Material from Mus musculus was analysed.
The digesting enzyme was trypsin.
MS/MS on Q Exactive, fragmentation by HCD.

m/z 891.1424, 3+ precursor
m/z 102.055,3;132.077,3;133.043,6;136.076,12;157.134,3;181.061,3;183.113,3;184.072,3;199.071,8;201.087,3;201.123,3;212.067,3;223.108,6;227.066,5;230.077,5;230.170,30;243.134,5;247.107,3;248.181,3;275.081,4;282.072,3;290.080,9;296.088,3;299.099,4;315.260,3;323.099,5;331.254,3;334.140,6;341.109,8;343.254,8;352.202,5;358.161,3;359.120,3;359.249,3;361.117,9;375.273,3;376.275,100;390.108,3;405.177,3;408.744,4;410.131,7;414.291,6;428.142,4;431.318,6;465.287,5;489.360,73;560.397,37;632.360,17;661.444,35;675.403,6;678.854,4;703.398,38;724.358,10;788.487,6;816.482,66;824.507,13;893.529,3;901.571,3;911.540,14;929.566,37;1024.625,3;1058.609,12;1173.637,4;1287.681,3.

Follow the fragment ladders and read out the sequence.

Precursor (3+) at m/z 891.1424: neutral mass 2670.405 Da.

Stepping through the y ions from the C-terminus, beginning from water plus a proton (19.018):
y1 376.275: +357.257 = K(+229.16)
y2 489.360: +113.085 = L/I
y3 560.397: +71.037 = A
y4 661.444: +101.047 = T
y5 824.507: +163.063 = Y
y6 911.540: +87.033 = S
y7 1024.625: +113.085 = L/I
From the final y ion to the whole peptide (MH+): 1646.79 = residues not identified by this step

b ions: N-terminus first, starting mass one proton (1.007):
b1 343.254: +342.247 = L/I with the terminal +229.16
b2 414.291: +71.037 = A
b(n) 632.360: +218.069 = perhaps A + M(+15.99), or M + S (order unknown)
b(n) 703.398: +71.038 = A
b(n) 816.482: +113.084 = L/I
b(n) 929.566: +113.084 = L/I
b(n) 1058.609: +129.043 = E
b(n) 1173.637: +115.028 = D
b(n) 1287.681: +114.044 = N

Across the two ladders, b 1287.681 to the complement of y 1024.625: 360.11 = residues not identified by this step

That gives [TMT6plex]-LA[218.069 Da]ALLEDN[360.11 Da]LSYTALK[TMT6plex]; these steps do not settle the rest. Each L may be isoleucine.

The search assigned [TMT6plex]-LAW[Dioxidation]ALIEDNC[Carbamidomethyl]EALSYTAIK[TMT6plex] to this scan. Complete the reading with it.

- W[Dioxidation]: calculated 218.069, observed 218.069
- C[Carbamidomethyl]EA: calculated 360.110, observed 360.11
Calculated mass 2670.398 Da; observed 2670.405 Da.

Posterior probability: 90%
What each peak is: imm. E = 102.055; imm. C(cam) = 133.043; imm. Y = 136.076; internal LS-H2O = 183.113; internal EA = 201.087; internal LS = 201.123; internal DN = 230.077; cleaved tag = 230.170; internal IE = 243.134; internal NC[Carbamidomethyl] = 275.081; internal C[Carbamidomethyl]E = 290.080; a1 = 315.260; internal EDN-H2O = 341.109; b1 = 343.254; internal IED = 358.161; internal EDN = 359.120; y1-NH3 = 359.249; internal C[Carbamidomethyl]EA = 361.117; y1 = 376.275; internal DNC[Carbamidomethyl] = 390.108; b2 = 414.291; y2 = 489.360; y3 = 560.397; b3 = 632.360; y4 = 661.444; a4 = 675.403; b4 = 703.398; a5 = 788.487; b5 = 816.482; y5 = 824.507; y6-H2O = 893.529; a6 = 901.571; y6 = 911.540; b6 = 929.566; y7 = 1024.625; b7 = 1058.609; b8 = 1173.637; b9 = 1287.681